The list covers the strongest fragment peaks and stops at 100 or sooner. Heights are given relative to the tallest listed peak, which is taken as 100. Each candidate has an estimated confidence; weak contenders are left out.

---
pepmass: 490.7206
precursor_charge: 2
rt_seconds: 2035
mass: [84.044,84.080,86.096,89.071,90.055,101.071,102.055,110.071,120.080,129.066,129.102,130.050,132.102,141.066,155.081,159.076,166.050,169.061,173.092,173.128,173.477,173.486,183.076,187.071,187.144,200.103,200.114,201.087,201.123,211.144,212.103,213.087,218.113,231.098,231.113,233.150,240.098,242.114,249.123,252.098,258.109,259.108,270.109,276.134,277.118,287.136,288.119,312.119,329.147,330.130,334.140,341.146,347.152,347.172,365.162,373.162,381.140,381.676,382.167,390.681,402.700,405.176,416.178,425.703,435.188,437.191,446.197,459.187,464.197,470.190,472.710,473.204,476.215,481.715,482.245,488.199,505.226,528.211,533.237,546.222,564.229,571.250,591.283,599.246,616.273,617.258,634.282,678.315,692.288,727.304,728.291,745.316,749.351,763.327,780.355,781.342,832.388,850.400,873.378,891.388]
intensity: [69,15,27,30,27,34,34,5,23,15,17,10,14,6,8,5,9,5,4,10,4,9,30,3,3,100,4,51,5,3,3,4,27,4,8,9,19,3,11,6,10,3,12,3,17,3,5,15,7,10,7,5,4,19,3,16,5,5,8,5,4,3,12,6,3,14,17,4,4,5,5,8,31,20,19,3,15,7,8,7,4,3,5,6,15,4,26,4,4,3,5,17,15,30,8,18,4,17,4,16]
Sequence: AQFEGTEQA [99%]
PTMs: none
Formula: C41H61N11O17
Precursor error: +2.0 ppm
Intensity explained: 63%
Bonds covered: 7 of 8
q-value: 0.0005
Source protein: Death-inducer obliterator 1 (DIDO1, Q9BTC0)
Taxon: Homo sapiens
Peak labels: immonium E-H2O at 84.044, y1 at 90.055, immonium Q at 101.071, immonium E at 102.055, immonium F at 120.080, int(GT-H2O) at 141.066, int(GT) at 159.076, int(EG-H2O) at 169.061, b2-NH3 at 183.076, int(EG) at 187.071, b2 at 200.103, y2-NH3 at 201.087, int(TE-H2O) at 213.087, y2 at 218.113, int(TE) at 231.098, int(EQ-H2O) at 240.098, int(FE-CO) at 249.123, int(EQ) at 258.109, int(FE-H2O) at 259.108, int(EGT-H2O) at 270.109, int(QF) at 276.134, int(FE) at 277.118, int(EGT) at 288.119, y3-H2O at 329.147, y3-NH3 at 330.130, int(FEG) at 334.140, y3 at 347.152, b3 at 347.172, int(QFE) at 405.176, int(GTEQ) at 416.178, int(FEGT) at 435.188, b4-NH3 at 459.187, b4 at 476.215, precursor-H2O²⁺ at 481.715, y5-NH3 at 488.199, y5 at 505.226, b5 at 533.237, b6-H2O at 616.273, b6-NH3 at 617.258, b6 at 634.282, b7-H2O at 745.316, b7 at 763.327, y7 at 781.342, b8-H2O at 873.378, b8 at 891.388

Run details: The origin of the sample is Homo sapiens. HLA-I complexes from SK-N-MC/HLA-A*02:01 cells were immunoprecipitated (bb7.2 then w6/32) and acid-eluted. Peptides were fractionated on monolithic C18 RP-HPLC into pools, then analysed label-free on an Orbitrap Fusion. The sample: run type: fraction series; strain: SK-N-MC expressing HLA-A*02:01; material: cells; health: Ewing sarcoma; treatment: interferon gamma; dose: 100 IU/mL; time: 24 h; extract: HLA class I peptides (bb7.2 immunoprecipitation); fraction: 9. The peptides under study were measured in the absence of a protease digestion step. MS2 spectra: HCD, acquired on Orbitrap Fusion.